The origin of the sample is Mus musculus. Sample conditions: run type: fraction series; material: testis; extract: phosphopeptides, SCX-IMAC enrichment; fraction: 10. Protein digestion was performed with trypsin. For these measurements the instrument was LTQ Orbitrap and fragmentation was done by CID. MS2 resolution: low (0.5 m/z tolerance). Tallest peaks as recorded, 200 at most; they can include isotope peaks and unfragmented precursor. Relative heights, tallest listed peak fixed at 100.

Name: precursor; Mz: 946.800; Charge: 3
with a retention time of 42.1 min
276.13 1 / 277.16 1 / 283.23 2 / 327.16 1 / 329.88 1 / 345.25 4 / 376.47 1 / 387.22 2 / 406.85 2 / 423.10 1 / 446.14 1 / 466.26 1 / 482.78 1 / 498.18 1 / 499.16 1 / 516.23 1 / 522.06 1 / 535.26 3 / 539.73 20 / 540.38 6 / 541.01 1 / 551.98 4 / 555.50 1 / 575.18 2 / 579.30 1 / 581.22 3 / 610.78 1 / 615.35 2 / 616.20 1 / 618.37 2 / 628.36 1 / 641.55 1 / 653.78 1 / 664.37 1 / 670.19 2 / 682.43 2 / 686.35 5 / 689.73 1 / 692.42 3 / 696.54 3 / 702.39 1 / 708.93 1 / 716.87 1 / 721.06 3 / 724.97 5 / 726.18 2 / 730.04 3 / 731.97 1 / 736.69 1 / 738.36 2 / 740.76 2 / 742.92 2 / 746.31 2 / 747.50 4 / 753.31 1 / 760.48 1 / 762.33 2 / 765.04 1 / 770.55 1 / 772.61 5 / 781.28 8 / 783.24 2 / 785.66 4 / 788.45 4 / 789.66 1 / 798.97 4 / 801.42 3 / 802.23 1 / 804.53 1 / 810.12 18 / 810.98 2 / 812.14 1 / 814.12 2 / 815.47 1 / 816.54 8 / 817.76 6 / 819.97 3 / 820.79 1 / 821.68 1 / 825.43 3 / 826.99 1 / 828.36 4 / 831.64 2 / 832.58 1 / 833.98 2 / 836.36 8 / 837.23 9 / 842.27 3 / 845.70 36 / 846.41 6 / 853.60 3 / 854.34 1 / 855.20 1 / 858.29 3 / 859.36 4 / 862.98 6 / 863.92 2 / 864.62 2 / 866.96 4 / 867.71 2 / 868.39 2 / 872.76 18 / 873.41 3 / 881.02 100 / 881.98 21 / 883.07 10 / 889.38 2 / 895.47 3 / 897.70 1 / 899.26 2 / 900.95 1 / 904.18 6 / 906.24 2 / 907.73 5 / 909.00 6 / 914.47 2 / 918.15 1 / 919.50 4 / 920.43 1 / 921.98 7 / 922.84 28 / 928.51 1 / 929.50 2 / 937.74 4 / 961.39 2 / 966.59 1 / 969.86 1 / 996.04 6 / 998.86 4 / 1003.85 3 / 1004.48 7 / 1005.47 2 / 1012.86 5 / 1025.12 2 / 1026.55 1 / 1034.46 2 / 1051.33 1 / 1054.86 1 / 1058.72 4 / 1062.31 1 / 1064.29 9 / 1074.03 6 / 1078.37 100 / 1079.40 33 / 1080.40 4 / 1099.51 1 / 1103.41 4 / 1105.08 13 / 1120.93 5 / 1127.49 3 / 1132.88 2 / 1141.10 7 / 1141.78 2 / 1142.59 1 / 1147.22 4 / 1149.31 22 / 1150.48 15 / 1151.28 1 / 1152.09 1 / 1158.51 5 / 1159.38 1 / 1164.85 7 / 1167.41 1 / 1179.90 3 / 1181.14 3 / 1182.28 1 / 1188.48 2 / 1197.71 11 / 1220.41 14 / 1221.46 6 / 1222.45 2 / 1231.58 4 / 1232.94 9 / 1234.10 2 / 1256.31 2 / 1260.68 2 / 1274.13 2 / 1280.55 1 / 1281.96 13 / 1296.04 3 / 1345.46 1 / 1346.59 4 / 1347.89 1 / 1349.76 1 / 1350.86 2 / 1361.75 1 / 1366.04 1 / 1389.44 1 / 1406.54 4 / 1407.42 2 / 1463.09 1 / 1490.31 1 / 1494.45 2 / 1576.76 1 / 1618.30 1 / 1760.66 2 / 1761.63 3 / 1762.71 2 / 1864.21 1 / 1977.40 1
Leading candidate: LAQPLHAC(cam)LVQNSGEAAPQDYEAVTR [0.99]
Calculated monoisotopic mass: 2837.3766 Da
Organism: Mus musculus
Observed mass: 2837.378 Da
What each peak is: 1078.37 = y9 | 881.02 = b17 2+ | 845.70 = b16 2+ | 1079.40 = y9 isotope | 1149.31 = y10 | 539.73 = y9 2+ | 810.12 = b15 2+ | 1150.48 = y10 isotope | 1220.41 = y11 | 1281.96 = b24 2+ | 1232.94 = b23 2+ | 1004.48 = b9 | 1221.46 = y11 isotope | 1158.51 = y21 2+ | 1406.54 = y13 | 747.50 = y14 2+ | 1231.58 = b11 | 1103.41 = b10 | 873.41 = b8-H2O | 1407.42 = y13 isotope | 929.50 = b18 2+ | 1760.66 = b17 | 1005.47 = b9 isotope